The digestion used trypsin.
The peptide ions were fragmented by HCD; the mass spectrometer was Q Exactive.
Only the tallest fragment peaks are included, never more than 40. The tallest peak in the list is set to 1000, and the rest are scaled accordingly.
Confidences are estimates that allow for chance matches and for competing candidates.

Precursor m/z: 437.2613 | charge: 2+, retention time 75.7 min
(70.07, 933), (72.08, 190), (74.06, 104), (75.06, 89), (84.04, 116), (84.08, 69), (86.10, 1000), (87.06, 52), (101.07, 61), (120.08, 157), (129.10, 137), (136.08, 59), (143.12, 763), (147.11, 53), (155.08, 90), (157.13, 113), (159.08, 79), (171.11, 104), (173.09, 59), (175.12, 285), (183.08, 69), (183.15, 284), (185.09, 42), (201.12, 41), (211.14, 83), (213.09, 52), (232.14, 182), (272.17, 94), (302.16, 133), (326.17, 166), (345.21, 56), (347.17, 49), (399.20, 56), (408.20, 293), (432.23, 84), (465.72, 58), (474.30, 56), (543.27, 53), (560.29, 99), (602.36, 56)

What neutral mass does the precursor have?
(m/z − 1.00728) × 2 = 872.508 Da.

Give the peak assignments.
{"y1": 175.12, "y4": 474.30, "y6": 602.36, "b2": 171.11, "a2": 143.12, "imm(V)": 72.08, "imm(T)": 74.06, "imm(L/I)": 86.10}

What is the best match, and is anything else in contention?
GITGAIVSR (secure)

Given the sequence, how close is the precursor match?
A theoretical m/z of 437.2613 puts the error at +0.1 ppm.

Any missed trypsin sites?
It has none.